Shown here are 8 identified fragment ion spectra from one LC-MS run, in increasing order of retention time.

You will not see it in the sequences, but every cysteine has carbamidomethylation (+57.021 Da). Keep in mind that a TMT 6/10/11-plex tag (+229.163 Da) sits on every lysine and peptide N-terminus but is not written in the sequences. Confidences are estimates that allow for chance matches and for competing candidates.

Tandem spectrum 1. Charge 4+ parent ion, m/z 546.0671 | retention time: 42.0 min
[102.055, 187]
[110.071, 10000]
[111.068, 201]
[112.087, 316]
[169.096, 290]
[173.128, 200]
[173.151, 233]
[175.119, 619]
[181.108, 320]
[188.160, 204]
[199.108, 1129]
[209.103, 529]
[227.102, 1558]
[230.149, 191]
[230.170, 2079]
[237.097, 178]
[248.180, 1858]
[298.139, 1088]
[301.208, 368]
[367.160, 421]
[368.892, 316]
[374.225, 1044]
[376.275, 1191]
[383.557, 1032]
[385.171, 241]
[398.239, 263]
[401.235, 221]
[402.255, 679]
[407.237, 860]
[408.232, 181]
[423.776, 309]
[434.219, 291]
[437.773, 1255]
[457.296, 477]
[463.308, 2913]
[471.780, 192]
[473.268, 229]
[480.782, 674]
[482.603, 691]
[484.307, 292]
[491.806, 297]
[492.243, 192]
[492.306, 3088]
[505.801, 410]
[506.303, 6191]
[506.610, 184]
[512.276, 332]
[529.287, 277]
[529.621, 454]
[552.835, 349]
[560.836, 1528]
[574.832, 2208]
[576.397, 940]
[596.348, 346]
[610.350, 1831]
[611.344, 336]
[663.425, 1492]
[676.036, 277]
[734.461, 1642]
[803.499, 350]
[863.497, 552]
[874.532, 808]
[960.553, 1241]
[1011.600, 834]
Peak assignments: 376.275 = y1 +K, 463.308 = y2 +S, 576.397 = y3 +L, 663.425 = y4 +S, 734.461 = y5 +A, 863.497 = y6 +E, 960.553 = y7 +P, 480.782 = y7²⁺, 803.499 = b3 +KSE, 402.255 = b3²⁺, 874.532 = b4 +A, 437.773 = b4²⁺, 1011.600 = b5 +H, 506.303 = b5²⁺, 574.832 = b6²⁺ +H, 383.557 = b6³⁺, 610.350 = b7²⁺ +A, 407.237 = b7³⁺, 482.603 = b9³⁺ +PE, 471.780 = y7-H2O²⁺, 169.096 = internal-AP, 181.108 = internal-AH-CO, 199.108 = internal-PE-CO, 209.103 = internal-AH, 227.102 = internal-PE, 298.139 = internal-APE, 385.171 = internal-PEAS, 102.055 = imm. E, 110.071 = imm. H, 230.170 = intact tag
Top candidate: KSEAHHAPEASLSK via the M+2 peak
Assignment confidence: 99%
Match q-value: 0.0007

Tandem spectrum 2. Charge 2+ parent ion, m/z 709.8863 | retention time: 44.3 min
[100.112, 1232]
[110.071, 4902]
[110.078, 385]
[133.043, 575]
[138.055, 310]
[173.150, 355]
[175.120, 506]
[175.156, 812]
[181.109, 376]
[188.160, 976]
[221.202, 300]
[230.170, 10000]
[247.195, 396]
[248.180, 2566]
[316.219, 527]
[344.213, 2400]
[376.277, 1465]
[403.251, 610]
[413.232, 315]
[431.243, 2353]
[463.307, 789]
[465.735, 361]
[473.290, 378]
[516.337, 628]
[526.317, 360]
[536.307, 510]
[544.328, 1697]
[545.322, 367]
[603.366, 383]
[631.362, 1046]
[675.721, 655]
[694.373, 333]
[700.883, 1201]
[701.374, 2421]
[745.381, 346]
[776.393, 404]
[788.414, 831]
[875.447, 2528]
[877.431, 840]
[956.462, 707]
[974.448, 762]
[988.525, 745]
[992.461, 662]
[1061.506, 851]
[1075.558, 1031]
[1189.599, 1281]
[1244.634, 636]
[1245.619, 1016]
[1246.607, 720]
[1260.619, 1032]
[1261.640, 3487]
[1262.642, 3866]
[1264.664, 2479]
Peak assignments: 376.277 = y1 +K, 463.307 = y2 +S, 788.414 = y6, 875.447 = y7 +S, 988.525 = y8 +L, 1075.558 = y9 +S, 344.213 = b1 +N, 431.243 = b2 +S, 544.328 = b3 +L, 631.362 = b4 +S, 956.462 = b8, 413.232 = b2-H2O, 526.317 = b3-H2O, 316.219 = a1, 403.251 = a2, 516.337 = a3, 603.366 = a4, 700.883 = prec-H2O²⁺, 701.374 = prec-NH3²⁺, 230.170 = intact tag
Top candidate: NSLSGD(-h2o)GNSK
Assignment confidence: 85%
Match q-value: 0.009

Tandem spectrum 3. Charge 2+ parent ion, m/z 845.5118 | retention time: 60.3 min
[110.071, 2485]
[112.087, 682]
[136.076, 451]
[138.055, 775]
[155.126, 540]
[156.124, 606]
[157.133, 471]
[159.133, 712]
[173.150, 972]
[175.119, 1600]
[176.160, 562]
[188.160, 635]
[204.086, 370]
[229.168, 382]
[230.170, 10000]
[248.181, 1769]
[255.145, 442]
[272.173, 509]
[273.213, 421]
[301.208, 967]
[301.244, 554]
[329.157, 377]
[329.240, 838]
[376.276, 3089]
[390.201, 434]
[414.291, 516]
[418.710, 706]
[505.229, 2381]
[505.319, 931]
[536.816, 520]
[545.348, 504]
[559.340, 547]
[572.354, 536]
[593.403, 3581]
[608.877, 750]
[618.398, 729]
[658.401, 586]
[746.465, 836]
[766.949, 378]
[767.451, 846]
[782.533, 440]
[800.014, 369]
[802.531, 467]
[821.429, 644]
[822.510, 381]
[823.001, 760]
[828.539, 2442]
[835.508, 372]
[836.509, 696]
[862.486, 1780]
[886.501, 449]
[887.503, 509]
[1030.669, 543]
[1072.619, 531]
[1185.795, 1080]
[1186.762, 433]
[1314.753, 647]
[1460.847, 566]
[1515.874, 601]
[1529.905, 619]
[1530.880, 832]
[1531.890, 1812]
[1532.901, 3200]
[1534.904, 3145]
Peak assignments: 376.276 = y1 +K, 505.319 = y2 +E, 618.398 = y3 +L, 828.539 = y5 +PL, 1185.795 = y6 +K, 593.403 = y6²⁺, 390.201 = b1 +C, 505.229 = b2 +D, 862.486 = b3 +K, 1072.619 = b5 +PL, 536.816 = b5²⁺, 1314.753 = b7 +LE, 836.509 = prec-H2O²⁺, 230.170 = intact tag
Top candidate: CDKPLLEK
Assignment confidence: 98%
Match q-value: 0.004

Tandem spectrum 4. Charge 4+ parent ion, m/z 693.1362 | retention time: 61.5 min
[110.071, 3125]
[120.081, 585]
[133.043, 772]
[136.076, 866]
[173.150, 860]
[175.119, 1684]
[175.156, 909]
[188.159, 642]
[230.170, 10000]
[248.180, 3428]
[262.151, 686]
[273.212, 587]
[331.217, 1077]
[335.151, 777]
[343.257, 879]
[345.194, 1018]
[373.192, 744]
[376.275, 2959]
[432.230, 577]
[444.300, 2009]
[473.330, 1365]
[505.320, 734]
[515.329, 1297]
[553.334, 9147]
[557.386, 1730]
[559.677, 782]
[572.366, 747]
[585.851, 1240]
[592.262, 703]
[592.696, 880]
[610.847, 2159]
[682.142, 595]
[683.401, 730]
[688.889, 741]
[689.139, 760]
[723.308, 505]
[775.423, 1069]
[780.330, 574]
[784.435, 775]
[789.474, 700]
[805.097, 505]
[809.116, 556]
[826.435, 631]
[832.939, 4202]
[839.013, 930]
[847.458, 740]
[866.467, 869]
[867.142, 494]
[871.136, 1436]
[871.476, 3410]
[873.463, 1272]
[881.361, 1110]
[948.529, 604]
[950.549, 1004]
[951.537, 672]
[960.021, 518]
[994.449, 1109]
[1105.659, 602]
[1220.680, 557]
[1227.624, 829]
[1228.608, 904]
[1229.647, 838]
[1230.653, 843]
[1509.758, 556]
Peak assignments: 376.275 = y1 +K, 505.320 = y2 +E, 331.217 = y4³⁺ +KE, 1105.659 = y6 +GG, 553.334 = y6²⁺, 1220.680 = y7 +N(deam), 610.847 = y7²⁺, 789.474 = y8²⁺ +K, 839.013 = y9²⁺ +V, 559.677 = y9³⁺, 592.696 = y10³⁺ +V, 809.116 = y16³⁺, 345.194 = b1 +D, 432.230 = b2 +S, 592.262 = b3 +C, 723.308 = b4 +M, 780.330 = b5 +G, 881.361 = b6 +T, 994.449 = b7 +L, 775.423 = b10²⁺ +VVK, 832.939 = b11²⁺ +N(deam), 688.889 = prec-NH3⁴⁺, 133.043 = imm. C(cam), 230.170 = intact tag, 689.139 = prec-NH3⁴⁺ iso1
Top candidate: DSCMGTLVVKN(deam)GGKEEK
Assignment confidence: 99%
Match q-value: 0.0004

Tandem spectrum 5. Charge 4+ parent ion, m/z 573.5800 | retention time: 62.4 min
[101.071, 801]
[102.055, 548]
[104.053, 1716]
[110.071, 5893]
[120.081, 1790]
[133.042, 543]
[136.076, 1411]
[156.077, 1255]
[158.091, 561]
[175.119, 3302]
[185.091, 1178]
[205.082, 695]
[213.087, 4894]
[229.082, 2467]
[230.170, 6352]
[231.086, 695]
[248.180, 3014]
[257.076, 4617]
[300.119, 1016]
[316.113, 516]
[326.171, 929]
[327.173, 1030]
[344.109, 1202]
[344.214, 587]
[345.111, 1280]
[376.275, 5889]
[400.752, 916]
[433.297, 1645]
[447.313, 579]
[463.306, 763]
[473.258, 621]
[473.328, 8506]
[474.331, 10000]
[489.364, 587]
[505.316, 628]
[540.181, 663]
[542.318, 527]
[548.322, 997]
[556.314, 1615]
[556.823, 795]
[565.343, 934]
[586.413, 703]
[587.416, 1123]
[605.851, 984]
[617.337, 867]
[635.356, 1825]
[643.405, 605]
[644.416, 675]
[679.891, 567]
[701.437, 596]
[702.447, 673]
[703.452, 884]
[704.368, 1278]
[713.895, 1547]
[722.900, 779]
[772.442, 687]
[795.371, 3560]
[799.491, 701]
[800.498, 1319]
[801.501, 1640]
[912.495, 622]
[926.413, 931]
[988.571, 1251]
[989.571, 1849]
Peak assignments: 376.275 = y1 +K, 433.297 = y2 +G, 548.322 = y3 +N(deam), 635.356 = y4 +S, 702.447 = b2 +KD, 556.314 = b6²⁺, 605.851 = b7²⁺ +V, 722.900 = b9²⁺ +FS, 772.442 = b10²⁺ +V, 617.337 = y4-H2O, 713.895 = b9-H2O²⁺, 101.071 = imm. Q, 110.071 = imm. H, 120.081 = imm. F, 230.170 = intact tag
Top candidate: KDHSGQVFSVISN(deam)GK
Assignment confidence: 90%

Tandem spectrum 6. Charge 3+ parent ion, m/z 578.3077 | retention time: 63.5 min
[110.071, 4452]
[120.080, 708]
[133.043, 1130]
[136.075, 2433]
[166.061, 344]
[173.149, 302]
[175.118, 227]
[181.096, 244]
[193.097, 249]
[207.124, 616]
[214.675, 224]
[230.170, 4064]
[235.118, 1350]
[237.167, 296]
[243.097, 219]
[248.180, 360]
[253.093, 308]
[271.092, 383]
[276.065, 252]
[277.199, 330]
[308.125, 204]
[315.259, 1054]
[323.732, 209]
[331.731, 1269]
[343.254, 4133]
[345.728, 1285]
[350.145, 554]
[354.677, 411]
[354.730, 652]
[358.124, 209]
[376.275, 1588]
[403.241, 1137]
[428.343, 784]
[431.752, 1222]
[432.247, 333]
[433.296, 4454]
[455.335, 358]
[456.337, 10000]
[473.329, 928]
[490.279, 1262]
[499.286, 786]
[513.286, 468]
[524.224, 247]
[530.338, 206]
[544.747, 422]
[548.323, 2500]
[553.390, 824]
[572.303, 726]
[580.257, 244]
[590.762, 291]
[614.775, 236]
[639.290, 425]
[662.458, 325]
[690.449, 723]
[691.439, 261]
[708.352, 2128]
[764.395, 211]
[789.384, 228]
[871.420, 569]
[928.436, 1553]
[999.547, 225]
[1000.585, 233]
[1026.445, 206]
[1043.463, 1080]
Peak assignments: 376.275 = y1 +K, 433.296 = y2 +G, 548.323 = y3 +D, 708.352 = y4 +C, 354.677 = y4²⁺, 871.420 = y5 +Y, 928.436 = y6 +G, 1043.463 = y7 +N(deam), 590.762 = y8²⁺ +H, 639.290 = y9²⁺ +P, 343.254 = b1 +L, 456.337 = b2 +I, 553.390 = b3 +P, 690.449 = b4 +H, 345.728 = b4²⁺, 403.241 = b5²⁺ +N(deam), 431.752 = b6²⁺ +G, 513.286 = b7²⁺ +Y, 1026.445 = y7-NH3, 315.259 = a1, 428.343 = a2, 662.458 = a4, 572.303 = prec-H2O³⁺, 207.124 = internal-PH-CO, 235.118 = internal-PH, 253.093 = internal-HN(deam), 276.065 = internal-CD, 350.145 = internal-PHN(deam), 110.071 = imm. H, 133.043 = imm. C(cam), 136.075 = imm. Y, 230.170 = intact tag
Top candidate: LIPHN(deam)GYCDGK
Assignment confidence: 99%
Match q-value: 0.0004

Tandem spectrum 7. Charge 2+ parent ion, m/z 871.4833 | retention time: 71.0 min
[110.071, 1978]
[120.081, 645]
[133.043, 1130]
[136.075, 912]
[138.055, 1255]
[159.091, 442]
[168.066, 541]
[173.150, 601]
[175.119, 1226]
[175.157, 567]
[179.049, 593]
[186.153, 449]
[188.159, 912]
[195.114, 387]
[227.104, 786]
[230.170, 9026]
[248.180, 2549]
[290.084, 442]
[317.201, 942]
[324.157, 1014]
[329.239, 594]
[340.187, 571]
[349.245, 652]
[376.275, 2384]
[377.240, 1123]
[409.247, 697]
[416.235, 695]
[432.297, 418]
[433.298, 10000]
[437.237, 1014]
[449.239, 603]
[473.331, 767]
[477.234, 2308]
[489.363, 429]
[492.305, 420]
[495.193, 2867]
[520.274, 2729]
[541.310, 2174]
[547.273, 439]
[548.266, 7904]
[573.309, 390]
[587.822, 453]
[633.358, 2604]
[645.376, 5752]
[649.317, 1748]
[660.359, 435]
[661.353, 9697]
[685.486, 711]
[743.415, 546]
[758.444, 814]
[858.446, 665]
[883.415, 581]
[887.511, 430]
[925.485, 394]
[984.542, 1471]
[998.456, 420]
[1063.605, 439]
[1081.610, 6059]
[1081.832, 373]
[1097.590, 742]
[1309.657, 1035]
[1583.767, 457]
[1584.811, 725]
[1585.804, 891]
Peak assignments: 376.275 = y1 +K, 433.298 = y2 +G, 645.376 = y4 +PN(deam), 887.511 = y6 +EL, 984.542 = y7 +P, 1081.610 = y8 +P, 541.310 = y8²⁺, 633.358 = y10²⁺ +AL, 317.201 = b1 +S, 477.234 = b2 +C, 548.266 = b3 +A, 661.353 = b4 +L, 1097.590 = b8, 1309.657 = b10 +PN(deam), 1063.605 = y8-H2O, 449.239 = a2, 520.274 = a3, 195.114 = internal-PP, 227.104 = internal-PE, 324.157 = internal-PPE, 340.187 = internal-PEL, 437.237 = internal-LPPE, 649.317 = internal-PPELPN(deam), 133.043 = imm. C(cam), 230.170 = intact tag
Top candidate: SCALPPELPN(deam)GK
Assignment confidence: 99%
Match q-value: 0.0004

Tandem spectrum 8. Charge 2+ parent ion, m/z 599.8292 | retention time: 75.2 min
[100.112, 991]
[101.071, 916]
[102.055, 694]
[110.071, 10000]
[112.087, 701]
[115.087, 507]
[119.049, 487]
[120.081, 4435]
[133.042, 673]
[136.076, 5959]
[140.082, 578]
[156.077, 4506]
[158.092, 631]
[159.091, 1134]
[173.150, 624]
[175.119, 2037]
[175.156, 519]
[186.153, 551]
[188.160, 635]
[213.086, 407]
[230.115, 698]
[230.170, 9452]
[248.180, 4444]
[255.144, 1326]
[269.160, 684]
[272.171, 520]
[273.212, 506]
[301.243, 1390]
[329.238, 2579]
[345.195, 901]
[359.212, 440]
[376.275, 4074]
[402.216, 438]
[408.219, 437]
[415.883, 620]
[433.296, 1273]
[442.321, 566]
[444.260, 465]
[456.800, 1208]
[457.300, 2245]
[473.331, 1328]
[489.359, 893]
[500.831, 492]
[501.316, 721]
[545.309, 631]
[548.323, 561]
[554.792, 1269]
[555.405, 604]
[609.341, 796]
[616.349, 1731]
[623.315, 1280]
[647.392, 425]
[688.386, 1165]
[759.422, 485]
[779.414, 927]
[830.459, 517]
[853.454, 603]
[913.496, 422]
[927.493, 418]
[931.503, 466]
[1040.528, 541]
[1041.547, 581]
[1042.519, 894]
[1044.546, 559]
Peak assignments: 175.119 = y1 +R, 272.171 = y2 +P, 853.454 = y7, 345.195 = b1 +D, 444.260 = b2 +V, 545.309 = b3 +T, 616.349 = b4 +A, 779.414 = b5 +Y, 158.092 = y1-NH3, 255.144 = y2-NH3, 402.216 = y3-NH3, 112.087 = imm. R-NH3, 120.081 = imm. F, 136.076 = imm. Y, 230.170 = intact tag
Top candidate: DVTAYFPR via the M+1 peak
Assignment confidence: 90%
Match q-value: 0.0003

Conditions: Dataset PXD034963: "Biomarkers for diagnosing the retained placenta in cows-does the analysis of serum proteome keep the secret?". The sample was obtained from Bos taurus. Serum proteins (35 µg) reduced with DTT, alkylated with iodoacetamide, acetone-precipitated, trypsin-digested, TMT sixplex labelled with pooled internal standard; nanoLC on C18 50 cm column, 120 min gradient, Q Exactive DDA. Conditions of this sample: material: serum; time: 12-24 h after calving; mixed groups: retained placenta and physiologic puerperium samples plus pooled internal standard. Peptides were produced with trypsin as the protease. Instrument of acquisition: Q Exactive.